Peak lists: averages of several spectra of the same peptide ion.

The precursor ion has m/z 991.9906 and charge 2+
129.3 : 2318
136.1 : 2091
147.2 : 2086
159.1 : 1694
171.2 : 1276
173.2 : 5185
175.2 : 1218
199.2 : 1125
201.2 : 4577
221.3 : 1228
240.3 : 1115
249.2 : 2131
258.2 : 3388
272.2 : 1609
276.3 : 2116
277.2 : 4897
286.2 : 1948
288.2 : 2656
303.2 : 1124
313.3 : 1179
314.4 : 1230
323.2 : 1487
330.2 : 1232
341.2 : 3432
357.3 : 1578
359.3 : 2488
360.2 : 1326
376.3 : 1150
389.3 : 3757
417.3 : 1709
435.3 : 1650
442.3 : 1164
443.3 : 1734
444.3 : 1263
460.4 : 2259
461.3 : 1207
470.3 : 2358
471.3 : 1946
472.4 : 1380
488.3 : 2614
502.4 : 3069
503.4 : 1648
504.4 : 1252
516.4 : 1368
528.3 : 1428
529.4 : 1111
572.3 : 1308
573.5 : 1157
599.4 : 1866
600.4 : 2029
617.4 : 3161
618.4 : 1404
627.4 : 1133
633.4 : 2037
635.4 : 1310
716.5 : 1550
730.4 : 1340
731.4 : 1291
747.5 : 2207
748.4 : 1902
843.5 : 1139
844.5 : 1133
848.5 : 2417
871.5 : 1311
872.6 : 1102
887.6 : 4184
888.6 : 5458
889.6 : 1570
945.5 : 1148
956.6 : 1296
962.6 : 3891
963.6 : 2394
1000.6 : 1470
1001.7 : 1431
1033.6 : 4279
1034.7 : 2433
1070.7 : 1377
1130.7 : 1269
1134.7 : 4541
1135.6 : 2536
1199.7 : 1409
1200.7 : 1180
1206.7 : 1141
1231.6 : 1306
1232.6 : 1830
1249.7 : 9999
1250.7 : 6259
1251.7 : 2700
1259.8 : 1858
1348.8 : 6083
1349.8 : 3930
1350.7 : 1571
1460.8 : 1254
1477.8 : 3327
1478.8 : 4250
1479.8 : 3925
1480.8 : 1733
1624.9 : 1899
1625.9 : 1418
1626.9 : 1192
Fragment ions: y11 at 1249.7, y11 isotope at 1250.7, y12 at 1348.8, a2 at 173.2, b2 at 201.2, y10 at 1134.7, y9 at 1033.6, y12 isotope at 1349.8, y8 at 962.6, y3 at 389.3, b4-H2O at 341.2, b3 at 258.2, y13 at 1477.8, b6-H2O at 617.4, y4 at 502.4, b5-H2O at 488.3, b4 at 359.3, y9 isotope at 1034.7, y7 at 848.5, y8 isotope at 963.6, y6 at 747.5, y2 at 276.3, y1 at 147.2, y5 at 633.4, y14 at 1624.9, b7-H2O at 716.5, y14 isotope at 1625.9, b6-H2O isotope at 618.4, b6 at 635.4, y11-H2O at 1231.6, y13-NH3 at 1460.8, y8-NH3 at 945.5, b3-H2O at 240.3
Interpretation: SLGTFEVDTANTNMLLEK
Confidence: 0.99
Not ruled out: none close
Mods: none
Formula: C85H139N21O31S
Calculated monoisotopic mass: 1981.9667 Da
Backbone bonds with an ion: 16 of 17
Stretches of unproven order: S1-L2

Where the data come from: Material from Zea mays was analysed. These are HCD spectra. Low-resolution MS/MS; allow 0.5 m/z on fragment masses.